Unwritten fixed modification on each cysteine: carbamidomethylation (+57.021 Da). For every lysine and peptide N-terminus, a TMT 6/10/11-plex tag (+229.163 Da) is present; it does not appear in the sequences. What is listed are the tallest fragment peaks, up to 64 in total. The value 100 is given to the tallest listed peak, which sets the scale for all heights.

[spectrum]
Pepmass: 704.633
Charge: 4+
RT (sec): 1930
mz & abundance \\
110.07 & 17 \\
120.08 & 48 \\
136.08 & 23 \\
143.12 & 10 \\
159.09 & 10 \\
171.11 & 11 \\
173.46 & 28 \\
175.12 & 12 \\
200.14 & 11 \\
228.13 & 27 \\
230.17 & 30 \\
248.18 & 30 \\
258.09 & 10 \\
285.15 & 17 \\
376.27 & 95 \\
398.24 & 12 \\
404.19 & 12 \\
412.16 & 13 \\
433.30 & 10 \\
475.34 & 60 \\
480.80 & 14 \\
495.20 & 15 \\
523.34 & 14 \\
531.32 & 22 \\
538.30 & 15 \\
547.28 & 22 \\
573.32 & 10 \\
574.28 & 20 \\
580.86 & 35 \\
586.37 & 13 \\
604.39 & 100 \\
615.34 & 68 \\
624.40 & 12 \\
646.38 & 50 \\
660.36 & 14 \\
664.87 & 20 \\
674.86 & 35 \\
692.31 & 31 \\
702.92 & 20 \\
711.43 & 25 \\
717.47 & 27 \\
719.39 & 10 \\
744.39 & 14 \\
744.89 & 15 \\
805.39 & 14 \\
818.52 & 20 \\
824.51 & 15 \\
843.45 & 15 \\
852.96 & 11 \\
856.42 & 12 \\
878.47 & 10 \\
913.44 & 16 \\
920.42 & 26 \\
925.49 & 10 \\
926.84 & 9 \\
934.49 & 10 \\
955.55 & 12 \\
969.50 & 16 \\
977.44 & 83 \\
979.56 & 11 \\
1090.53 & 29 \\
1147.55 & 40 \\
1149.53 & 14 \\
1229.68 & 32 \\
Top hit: GM[+15.9949]EELDGIGLNIVPGPCTIEVK
Chance of being right: 90%
Modified residues: oxidation on M2 | Molecular formula: C117[13C]8H209N27[15N]2O39S2 | Share of listed intensity explained: 56% | Bonds covered: 14 of 21 | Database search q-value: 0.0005 | Source protein: Allergen Asp f 4 (CTHT_0055620, G0SC22) | Location: 271-292 | Organism: Chaetomium thermophilum | Measured neutral mass: 2814.503 Da | Order taken from the database: G1-E4, L10-I12, P14-G15, P16-C17
Peak annotations:
143.12  internal GI-CO
171.11  internal GI
200.14  internal LN-CO
228.13  internal LN
230.17  intact tag
258.09  internal PC
285.15  internal GLN
376.27  y1
398.24  internal IGLN
412.16  internal PGPC
475.34  y2
538.30  y7^2
586.37  y3-H2O
604.39  y3
615.34  y9^2
664.87  y10^2
692.31  b4
717.47  y4
805.39  b5
818.52  y5
856.42  b6-CH4SO
913.44  b7-CH4SO
920.42  b6
977.44  b7
1090.53  b8
1147.55  b9
1229.68  y9

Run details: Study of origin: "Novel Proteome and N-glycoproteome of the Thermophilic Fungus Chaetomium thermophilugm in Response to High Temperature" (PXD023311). Sample origin: Thermochaetoides thermophila. Sample conditions: strain: CGMCC 3.17990; material: mycelium; medium: CCM medium; time: 3 days growth; temperature: 30, 50 and 55 °C mixed in one TMT set; fraction: 16. Enzymatic digestion was performed using trypsin. These are HCD spectra acquired on Q Exactive Plus.